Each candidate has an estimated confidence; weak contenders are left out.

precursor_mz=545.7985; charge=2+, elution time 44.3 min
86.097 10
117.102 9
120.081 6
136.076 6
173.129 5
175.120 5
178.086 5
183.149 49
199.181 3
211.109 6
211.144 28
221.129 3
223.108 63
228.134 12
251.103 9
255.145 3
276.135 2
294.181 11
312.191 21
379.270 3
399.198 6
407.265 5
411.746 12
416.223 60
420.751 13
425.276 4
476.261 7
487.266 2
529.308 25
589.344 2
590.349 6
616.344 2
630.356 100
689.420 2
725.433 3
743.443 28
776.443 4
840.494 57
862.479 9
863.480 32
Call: SYPLTLPSGR, probability 99%
Molecular formula: C49H79N13O15 | Calculated mass: 1089.5819 Da | Precursor mass error: +0.5 ppm | Bonds covered: 6 of 9 | Specificity: one end was not made by the enzyme | Residues the ladder does not order: S1-Y2, P7-G9
Annotated peaks:
86.097 10 L/I immonium
117.102 9 unassigned
120.081 6 unassigned
136.076 6 Y immonium
173.129 5 unassigned
175.120 5 y1+
178.086 5 unassigned
183.149 49 internal PL-CO
199.181 3 unassigned
211.109 6 unassigned
211.144 28 internal PL
221.129 3 unassigned
223.108 63 a2+
228.134 12 unassigned
251.103 9 b2+
255.145 3 unassigned
276.135 2 unassigned
294.181 11 internal PLT-H2O
312.191 21 internal PLT
379.270 3 unassigned
399.198 6 y4-NH3+
407.265 5 unassigned
411.746 12 y8-H2O++
416.223 60 y4+
420.751 13 y8++
425.276 4 internal PLTL
476.261 7 unassigned
487.266 2 unassigned
529.308 25 y5+
589.344 2 unassigned
590.349 6 unassigned
616.344 2 unassigned
630.356 100 y6+
689.420 2 unassigned
725.433 3 y7-H2O+
743.443 28 y7+
776.443 4 unassigned
840.494 57 y8+
862.479 9 unassigned
863.480 32 unassigned

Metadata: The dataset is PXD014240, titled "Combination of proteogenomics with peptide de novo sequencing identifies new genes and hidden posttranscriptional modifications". Sample organism: Sordaria macrospora. Sample conditions: strain: R19027 (wild type); genotype: wild type; genome: PRJNA391581; material: mycelium; time: 7 days; medium: BMM liquid medium; method: trypsin digestion, pH 8. Protein cleavage by trypsin.